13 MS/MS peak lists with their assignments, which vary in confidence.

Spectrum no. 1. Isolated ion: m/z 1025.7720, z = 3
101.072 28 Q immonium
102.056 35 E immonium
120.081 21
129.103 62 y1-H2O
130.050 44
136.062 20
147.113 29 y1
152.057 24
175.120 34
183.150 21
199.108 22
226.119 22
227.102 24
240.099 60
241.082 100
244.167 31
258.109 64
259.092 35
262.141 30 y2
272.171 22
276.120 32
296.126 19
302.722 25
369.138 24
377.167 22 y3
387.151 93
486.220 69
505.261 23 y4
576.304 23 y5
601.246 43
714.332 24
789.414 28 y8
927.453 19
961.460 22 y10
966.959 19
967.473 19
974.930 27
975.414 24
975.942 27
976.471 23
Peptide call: SEQVDLTTIPIS(ph)PEGGNT(ph)N(deam)GDAAAAKDDK
Match confidence: 65%
Alternatives: SEQVDLTTIPIS(ph)PEGGN(deam)T(ph)NGDAAAAKDDK [10%]

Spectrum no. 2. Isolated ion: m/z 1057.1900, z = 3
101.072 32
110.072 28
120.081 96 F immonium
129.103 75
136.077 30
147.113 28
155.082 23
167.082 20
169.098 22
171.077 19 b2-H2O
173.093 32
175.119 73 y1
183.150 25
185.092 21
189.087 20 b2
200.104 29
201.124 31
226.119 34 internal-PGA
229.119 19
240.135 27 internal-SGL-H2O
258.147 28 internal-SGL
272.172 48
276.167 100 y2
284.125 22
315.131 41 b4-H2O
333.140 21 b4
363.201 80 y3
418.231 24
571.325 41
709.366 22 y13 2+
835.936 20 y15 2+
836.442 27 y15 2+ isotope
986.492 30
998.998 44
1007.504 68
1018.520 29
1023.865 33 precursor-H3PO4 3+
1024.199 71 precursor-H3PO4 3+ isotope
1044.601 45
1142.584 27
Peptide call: STSGLVSSGTVGLPSS(ph)PRPGANRFPSLDSTR via the M+2 peak
Match confidence: 40%
Alternatives: STSGLVSSGTVGLPS(ph)SPRPGANRFPSLDSTR via the M+2 peak [5%]; STSGLVS(ph)SGTVGLPSSPRPGANRFPSLDSTR via the M+2 peak [5%]
The peaks do not settle the modification site.

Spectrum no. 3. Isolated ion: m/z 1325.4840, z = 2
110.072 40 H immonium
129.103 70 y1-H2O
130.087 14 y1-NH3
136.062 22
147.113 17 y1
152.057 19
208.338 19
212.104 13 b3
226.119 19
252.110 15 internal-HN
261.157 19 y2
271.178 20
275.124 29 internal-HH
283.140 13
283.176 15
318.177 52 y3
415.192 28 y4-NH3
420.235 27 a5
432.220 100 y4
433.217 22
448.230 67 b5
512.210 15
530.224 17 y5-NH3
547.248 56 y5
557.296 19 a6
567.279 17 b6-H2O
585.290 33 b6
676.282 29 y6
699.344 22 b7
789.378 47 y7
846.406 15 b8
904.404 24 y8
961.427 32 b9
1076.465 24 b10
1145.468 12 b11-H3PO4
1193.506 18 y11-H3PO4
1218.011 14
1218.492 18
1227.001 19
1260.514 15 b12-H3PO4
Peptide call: GPGVHHNFDDS(ph)DS(ph)GYDLEDNGNK via the M+1 peak
Match confidence: 98%

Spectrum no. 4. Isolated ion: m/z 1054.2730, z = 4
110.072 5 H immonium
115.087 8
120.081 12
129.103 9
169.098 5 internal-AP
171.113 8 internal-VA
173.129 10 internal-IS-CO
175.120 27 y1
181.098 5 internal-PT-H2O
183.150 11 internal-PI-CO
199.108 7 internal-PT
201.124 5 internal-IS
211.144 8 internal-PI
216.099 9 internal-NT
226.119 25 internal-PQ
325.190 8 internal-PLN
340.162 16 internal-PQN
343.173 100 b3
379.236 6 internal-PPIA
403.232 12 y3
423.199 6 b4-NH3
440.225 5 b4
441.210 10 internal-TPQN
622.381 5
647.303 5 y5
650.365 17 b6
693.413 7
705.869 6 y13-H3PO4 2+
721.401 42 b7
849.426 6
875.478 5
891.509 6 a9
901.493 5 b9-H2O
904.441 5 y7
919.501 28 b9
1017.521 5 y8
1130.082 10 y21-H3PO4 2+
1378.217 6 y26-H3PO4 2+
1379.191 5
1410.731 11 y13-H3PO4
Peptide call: RADPPIAPTPQNTPLNTAPISSHAQQPGVAS(ph)IKEEDLDR via the M+2 peak
Match confidence: 85%

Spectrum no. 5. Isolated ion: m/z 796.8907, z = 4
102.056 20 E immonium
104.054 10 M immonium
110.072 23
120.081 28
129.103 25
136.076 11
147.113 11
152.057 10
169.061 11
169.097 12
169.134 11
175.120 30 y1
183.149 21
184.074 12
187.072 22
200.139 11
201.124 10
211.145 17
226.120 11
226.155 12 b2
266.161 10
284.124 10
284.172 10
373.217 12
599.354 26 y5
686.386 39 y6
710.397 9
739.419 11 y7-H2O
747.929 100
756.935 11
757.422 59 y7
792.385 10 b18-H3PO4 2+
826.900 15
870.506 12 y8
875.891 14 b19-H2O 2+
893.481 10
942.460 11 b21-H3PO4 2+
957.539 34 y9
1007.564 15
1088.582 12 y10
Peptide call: KPVGGVGS(ph)RPGTAGT(ph)AAGSVNLMSLASPEVVR via the M+2 peak
Match confidence: 30%
Alternatives: KPVGGVGS(ph)RPGT(ph)AGTAAGSVNLMSLASPEVVR via the M+2 peak [20%]; KPVGGVGSRPGT(ph)AGT(ph)AAGSVNLMSLASPEVVR via the M+2 peak [15%]; KPVGGVGS(ph)RPGTAGTAAGS(ph)VNLMSLASPEVVR via the M+2 peak [10%]
The peaks do not settle the modification site.

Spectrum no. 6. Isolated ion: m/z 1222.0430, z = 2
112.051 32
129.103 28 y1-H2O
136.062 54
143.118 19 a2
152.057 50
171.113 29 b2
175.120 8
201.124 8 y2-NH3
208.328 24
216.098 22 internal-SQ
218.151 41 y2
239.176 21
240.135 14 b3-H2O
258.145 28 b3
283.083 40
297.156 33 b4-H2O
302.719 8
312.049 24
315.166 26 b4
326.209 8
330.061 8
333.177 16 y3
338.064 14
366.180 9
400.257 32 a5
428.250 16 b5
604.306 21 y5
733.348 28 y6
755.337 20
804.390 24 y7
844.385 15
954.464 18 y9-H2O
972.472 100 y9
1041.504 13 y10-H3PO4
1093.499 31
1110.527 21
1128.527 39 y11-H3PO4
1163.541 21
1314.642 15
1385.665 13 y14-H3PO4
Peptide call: GLSGLSQSNDASVSS(ph)PAAERDDAK via the M+1 peak
Match confidence: 98%

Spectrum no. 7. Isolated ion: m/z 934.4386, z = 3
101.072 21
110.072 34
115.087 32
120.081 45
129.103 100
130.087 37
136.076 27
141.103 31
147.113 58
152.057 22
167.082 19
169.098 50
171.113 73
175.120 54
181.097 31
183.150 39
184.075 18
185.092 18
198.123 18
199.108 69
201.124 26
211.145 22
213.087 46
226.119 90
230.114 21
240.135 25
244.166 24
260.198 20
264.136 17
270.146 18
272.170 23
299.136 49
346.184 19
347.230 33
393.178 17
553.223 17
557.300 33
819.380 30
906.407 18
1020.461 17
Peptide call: unassigned

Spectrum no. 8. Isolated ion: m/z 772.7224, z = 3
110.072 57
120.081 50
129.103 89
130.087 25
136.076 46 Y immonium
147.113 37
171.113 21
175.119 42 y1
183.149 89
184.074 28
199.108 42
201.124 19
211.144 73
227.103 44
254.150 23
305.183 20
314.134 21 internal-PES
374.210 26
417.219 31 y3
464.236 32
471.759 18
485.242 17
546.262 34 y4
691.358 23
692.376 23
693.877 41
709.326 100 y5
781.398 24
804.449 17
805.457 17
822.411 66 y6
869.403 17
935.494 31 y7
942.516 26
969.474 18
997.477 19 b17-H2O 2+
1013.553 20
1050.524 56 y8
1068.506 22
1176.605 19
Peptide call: RKSLTT(ph)PESAIDILYENQR via the M+2 peak
Match confidence: 45%
Alternatives: RKS(ph)LTTPESAIDILYENQR via the M+2 peak [15%]; RKSLTTPES(ph)AIDILYENQR via the M+2 peak [15%]; RKSLT(ph)TPESAIDILYENQR via the M+2 peak [15%]
The peaks do not settle the modification site.

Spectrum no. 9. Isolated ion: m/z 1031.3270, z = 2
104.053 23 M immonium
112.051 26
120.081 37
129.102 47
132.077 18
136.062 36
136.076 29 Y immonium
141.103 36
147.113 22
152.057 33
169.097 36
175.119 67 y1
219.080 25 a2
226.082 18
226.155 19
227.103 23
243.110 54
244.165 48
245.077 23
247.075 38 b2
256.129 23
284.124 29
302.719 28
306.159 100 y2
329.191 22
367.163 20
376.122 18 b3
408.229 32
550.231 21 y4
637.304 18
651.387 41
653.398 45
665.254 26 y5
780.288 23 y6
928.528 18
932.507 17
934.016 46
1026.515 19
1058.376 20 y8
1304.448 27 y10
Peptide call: MDEDS(ph)VMDYDDDEDMR via the M+1 peak
Match confidence: 99%

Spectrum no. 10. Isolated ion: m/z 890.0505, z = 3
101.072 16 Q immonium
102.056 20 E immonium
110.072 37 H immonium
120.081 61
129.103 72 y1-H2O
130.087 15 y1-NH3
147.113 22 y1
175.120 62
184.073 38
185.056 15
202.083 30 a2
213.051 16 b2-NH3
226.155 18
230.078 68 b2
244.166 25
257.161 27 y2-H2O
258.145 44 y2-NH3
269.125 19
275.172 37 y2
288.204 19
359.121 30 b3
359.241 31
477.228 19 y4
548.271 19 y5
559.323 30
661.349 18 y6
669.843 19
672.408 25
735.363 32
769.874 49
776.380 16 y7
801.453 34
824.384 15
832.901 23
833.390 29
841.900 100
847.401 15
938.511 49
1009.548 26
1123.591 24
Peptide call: NDESDALLGEHGDATS(ph)AKDIASDQK via the M+1 peak
Match confidence: 60%
Alternatives: NDESDALLGEHGDAT(ph)SAKDIASDQK via the M+1 peak [20%]; NDES(ph)DALLGEHGDATSAKDIASDQK via the M+1 peak [5%]
The peaks do not settle the modification site.

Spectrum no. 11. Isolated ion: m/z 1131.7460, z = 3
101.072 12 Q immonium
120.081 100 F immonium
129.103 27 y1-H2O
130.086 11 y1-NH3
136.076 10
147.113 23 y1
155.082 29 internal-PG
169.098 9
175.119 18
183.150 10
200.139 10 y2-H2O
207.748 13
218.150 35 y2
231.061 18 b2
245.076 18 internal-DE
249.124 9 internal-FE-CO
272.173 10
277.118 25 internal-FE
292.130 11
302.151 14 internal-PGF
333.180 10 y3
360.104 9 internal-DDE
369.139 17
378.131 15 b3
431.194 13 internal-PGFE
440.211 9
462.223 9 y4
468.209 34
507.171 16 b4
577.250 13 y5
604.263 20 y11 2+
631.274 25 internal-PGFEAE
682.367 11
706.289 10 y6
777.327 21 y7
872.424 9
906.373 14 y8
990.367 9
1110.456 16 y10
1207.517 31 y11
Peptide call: DDFELDMS(ph)GDEFQDDDETPGFEAEDEDAK via the M+2 peak
Match confidence: 50%
Alternatives: DDFELDMSGDEFQDDDET(ph)PGFEAEDEDAK via the M+2 peak [40%]
The peaks do not settle the modification site.

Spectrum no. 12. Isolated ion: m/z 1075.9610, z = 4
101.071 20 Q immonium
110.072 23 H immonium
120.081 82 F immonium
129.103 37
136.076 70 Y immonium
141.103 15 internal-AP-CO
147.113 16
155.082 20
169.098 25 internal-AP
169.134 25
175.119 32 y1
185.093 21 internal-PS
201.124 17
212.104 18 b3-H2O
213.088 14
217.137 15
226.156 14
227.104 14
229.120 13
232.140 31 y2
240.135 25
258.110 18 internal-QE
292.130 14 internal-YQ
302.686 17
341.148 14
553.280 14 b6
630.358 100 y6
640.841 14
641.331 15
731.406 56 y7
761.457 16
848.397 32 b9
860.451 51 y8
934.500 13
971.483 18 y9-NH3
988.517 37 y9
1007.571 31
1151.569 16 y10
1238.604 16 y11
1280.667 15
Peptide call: SAASHVSHAPS(ph)VSDTDDTGHEAETSFQETSYQETPSTLGR via the M+1 peak
Match confidence: 20%
Alternatives: SAASHVSHAPSVS(ph)DTDDTGHEAETSFQETSYQETPSTLGR via the M+1 peak [15%]; SAASHVSHAPSVSDTDDTGHEAETS(ph)FQETSYQETPSTLGR via the M+1 peak [10%]; S(ph)AASHVSHAPSVSDTDDTGHEAETSFQETSYQETPSTLGR via the M+1 peak [10%]
The peaks do not settle the modification site.

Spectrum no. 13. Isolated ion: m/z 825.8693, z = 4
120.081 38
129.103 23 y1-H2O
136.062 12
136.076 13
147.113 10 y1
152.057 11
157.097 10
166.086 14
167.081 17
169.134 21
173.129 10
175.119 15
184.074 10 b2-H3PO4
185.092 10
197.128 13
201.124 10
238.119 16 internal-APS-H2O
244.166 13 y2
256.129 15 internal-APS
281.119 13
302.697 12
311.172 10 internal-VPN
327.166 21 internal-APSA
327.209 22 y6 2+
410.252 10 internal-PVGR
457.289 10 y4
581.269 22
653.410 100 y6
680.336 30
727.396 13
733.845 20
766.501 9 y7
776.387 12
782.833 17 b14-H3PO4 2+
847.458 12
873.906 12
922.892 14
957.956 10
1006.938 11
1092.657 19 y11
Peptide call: NS(ph)MRPATES(ph)REGSVPNS(ph)PAPSAALPVGRPK
Match confidence: 25%
Alternatives: NS(ph)MRPATESREGS(ph)VPNS(ph)PAPSAALPVGRPK [25%]; NS(ph)MRPAT(ph)ESREGSVPNS(ph)PAPSAALPVGRPK [15%]; NSMRPATES(ph)REGS(ph)VPNS(ph)PAPSAALPVGRPK [5%]
The peaks do not settle the modification site.

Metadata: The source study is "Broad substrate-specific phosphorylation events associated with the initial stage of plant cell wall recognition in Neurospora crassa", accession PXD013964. Biological source: Neurospora crassa. Protein cleavage by trypsin. The spectra were recorded on Q Exactive.